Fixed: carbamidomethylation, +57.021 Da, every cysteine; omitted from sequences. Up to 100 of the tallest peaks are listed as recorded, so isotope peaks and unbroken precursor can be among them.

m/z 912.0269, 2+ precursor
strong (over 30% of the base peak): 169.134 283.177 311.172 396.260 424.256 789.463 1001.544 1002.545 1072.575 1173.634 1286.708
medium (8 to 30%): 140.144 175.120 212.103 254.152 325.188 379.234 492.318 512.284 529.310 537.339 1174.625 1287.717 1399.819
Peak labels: 175.12 -> y1, 529.31 -> y5, 789.46 -> y7, 1001.54 -> y9, 1072.58 -> y10, 1173.63 -> y11, 1286.71 -> y12, 325.19 -> b4, 424.26 -> b5, 537.34 -> b6, 512.28 -> y5-NH3, 396.26 -> a5, 212.10 -> internal GGP, 254.15 -> internal GPV, 311.17 -> internal GGPV, 1002.55 -> y9 M+1, 1287.72 -> y12 M+1
Peptide: LGGPVLLTAPDFLPGTVR, probability 99%
Chemical formula: C85H139N21O23; Error: +2.2 ppm; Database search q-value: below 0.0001; Observed mass: 1822.039 Da

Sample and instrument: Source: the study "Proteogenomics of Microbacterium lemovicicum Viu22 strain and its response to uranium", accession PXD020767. The sample derives from Microbacterium sp. LEw-1055. Recorded for this sample: strain: Viu22. The protein sample was treated with trypsin for digestion. Tandem mass spectra were obtained on Q Exactive HF.